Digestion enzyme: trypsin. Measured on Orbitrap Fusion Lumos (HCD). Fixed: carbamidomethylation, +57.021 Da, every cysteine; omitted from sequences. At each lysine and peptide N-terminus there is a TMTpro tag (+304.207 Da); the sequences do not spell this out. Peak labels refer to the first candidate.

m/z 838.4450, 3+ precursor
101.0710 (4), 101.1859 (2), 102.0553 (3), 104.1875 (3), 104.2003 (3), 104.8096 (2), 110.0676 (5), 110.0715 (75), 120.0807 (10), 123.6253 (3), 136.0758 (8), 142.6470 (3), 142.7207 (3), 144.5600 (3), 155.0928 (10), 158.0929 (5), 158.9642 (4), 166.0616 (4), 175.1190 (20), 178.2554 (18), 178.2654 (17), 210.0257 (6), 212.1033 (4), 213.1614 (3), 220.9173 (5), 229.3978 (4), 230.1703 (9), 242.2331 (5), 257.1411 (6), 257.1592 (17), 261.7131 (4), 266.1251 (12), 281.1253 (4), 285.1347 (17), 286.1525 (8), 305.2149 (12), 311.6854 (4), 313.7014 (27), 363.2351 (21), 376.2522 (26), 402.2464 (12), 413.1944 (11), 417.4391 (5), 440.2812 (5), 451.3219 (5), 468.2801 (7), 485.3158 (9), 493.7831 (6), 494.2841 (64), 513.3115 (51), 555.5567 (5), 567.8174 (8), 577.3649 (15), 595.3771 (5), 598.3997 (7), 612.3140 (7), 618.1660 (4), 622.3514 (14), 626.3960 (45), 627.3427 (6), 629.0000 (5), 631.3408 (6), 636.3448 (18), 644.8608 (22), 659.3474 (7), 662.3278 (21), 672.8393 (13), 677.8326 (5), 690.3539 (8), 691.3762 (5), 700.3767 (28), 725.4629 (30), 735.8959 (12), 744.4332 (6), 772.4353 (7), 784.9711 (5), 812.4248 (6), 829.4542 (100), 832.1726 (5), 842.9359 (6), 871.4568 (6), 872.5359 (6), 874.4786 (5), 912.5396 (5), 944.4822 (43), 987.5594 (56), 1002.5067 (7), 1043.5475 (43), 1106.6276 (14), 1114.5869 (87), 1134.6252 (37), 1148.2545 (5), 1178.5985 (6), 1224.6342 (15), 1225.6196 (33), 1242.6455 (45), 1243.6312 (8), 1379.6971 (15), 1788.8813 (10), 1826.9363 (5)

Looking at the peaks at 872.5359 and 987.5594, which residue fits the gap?
Gap of 115.0235 observed, consistent with residue mass 115.0269 for aspartate (D).

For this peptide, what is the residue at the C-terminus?
R (arginine).

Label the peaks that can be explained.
{"y1 +R": 175.12, "y3 +VQ": 402.25, "y5 +QE": 659.35, "y6 +L": 772.44, "y7 +G": 829.45, "y8 +D": 944.48, "y9 +V": 1043.55, "y10 +A": 1114.59, "y11 +Q": 1242.65, "y12 +H": 1379.70, "y12(2+)": 690.35, "y15 +FDF": 1788.88, "b1 +A": 376.25, "b2 +H": 513.31, "b2(2+)": 257.16, "b3 +L": 626.40, "b3(2+)": 313.70, "b4 +V": 725.46, "b4(2+)": 363.24, "b5 +F": 872.54, "b6 +D": 987.56, "b6(2+)": 494.28, "b7 +F": 1134.63, "b7(2+)": 567.82, "b8(2+) +H": 636.34, "b9(2+) +Q": 700.38, "b10(2+) +A": 735.90, "b12(2+) +VD": 842.94, "b13(2+) +G": 871.46, "y1-NH3": 158.09, "y2-NH3": 286.15, "y4-H2O(2+)": 257.14, "y7-NH3": 812.42, "y11-H2O": 1224.63, "y11-NH3": 1225.62, "b8-H2O(2+)": 627.34, "b9-H2O(2+)": 691.38, "a2": 485.32, "a3": 598.40, "a7": 1106.63, "internal LV": 213.16, "internal HQ": 266.13, "internal FH": 285.13, "internal FHQ": 413.19, "immonium Q": 101.07, "immonium E": 102.06, "immonium H": 110.07, "immonium F": 120.08, "tag ion": 305.21}

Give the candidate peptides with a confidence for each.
{"AHLVFDFHQAVDGLQEVQR": 0.99}

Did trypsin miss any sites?
No missed cleavages.